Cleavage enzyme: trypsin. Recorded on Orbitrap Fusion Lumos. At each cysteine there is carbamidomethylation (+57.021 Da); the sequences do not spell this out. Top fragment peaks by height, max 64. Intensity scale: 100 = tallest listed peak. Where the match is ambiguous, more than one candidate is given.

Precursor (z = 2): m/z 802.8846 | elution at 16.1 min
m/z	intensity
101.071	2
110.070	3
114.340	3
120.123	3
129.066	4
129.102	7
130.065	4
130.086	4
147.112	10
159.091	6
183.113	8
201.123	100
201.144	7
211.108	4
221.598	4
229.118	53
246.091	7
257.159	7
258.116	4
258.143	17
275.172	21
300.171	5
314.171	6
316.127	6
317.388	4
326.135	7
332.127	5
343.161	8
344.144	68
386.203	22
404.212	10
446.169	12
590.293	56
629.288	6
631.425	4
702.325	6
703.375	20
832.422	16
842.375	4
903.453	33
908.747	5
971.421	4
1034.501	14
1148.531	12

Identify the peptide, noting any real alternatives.
DLDLNMAEIWEQK [high]

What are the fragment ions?
Imm-Q: 101.071
y1-H2O: 129.102
y1-NH3: 130.086
y1: 147.112
Imm-W: 159.091
a2: 201.123
b2-H2O: 211.108
b2: 229.118
NM internal: 246.091
y2-H2O: 257.159
y2-NH3: 258.143
y2: 275.172
IW internal: 300.171
AEI internal: 314.171
WE internal: 316.127
b3-H2O: 326.135
MAE internal: 332.127
DLN internal: 343.161
b3: 344.144
y3-H2O: 386.203
y3: 404.212
NMAE internal: 446.169
y4: 590.293
b6: 702.325
y5: 703.375
y6: 832.422
y7: 903.453
y8: 1034.501
y9: 1148.531

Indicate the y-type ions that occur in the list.
y1, y2, y3, y4, y5, y6, y7, y8 and y9.